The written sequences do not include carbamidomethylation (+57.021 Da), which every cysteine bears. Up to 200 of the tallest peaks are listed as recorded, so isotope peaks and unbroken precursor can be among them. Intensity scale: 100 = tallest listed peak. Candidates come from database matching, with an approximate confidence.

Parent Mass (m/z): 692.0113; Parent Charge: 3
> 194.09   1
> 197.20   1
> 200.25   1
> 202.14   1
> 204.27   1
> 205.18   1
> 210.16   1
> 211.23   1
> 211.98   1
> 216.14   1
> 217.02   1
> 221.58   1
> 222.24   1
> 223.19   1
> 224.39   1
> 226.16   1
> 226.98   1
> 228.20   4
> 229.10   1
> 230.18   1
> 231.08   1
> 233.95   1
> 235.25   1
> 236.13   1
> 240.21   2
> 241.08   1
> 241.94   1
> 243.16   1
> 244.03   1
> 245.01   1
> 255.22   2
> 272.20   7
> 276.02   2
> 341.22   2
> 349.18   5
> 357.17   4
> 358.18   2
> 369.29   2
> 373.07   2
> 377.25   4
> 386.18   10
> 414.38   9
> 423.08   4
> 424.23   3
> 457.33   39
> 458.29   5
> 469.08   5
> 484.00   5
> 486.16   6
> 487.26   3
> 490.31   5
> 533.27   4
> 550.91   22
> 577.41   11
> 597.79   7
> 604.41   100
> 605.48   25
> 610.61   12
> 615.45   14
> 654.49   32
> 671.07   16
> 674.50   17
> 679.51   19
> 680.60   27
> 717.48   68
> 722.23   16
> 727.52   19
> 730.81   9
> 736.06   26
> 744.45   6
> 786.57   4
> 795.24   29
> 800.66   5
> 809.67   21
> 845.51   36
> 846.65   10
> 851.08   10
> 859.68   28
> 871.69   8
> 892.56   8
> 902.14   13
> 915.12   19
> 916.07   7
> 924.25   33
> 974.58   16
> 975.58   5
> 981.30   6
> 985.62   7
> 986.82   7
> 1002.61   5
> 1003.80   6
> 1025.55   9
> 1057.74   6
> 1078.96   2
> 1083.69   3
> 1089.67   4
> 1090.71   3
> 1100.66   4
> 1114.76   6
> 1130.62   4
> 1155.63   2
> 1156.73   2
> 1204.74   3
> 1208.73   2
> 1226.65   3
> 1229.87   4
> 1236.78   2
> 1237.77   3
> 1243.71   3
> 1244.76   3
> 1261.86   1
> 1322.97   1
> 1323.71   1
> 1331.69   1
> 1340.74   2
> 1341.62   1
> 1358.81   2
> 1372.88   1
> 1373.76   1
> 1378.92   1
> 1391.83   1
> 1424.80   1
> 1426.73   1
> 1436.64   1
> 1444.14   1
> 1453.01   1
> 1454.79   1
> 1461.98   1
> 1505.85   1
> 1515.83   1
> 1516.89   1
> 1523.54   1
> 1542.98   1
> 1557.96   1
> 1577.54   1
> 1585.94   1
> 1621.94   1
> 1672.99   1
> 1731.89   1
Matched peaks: 604.41 = y5+, 717.48 = y6+, 457.33 = y4+, 845.51 = y7+, 924.25 = y15++, 654.49 = y16+++, 795.24 = y13++, 859.68 = y14++, 736.06 = b12++, 605.48 = y5+ iso1, 550.91 = b9++, 809.67 = b13++, 679.51 = b11++, 915.12 = y15-H2O++, 974.58 = y8+, 615.45 = b10++, 902.14 = b15++, 386.18 = y3+, 846.65 = y7+ iso1, 730.81 = y12++, 985.62 = b8+, 272.20 = y2+, 486.16 = b4+, 981.30 = y16++, 975.58 = y8+ iso1, 1100.66 = b9+, 357.17 = b3+, 228.20 = b2+, 1089.67 = y9+, 1090.71 = y9+ iso1, 255.22 = y2-NH3+
Interpretation: LNEEKEKNDEQLFANPR
Match confidence: almost certain
Lower-ranked matches: none close
Modifications: none | Elemental formula: C88H140N26O32 | Monoisotopic mass: 2073.0127 Da | Cleavages seen: 13 of 16 | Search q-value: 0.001 | Taxon: Staphylococcus aureus | Order not fixed by the main ion series: E6-N8, P16-R17

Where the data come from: The sample material stems from Staphylococcus aureus subsp. aureus str. Newman. Recorded for this sample: strain: Newman; material: cells; medium: chemically defined medium without methionine; treatment: methionine addition after methionine deprivation; dose: 10 mM methionine. Enzyme: trypsin. Fragments were measured at unit resolution, so match them within 0.5 m/z.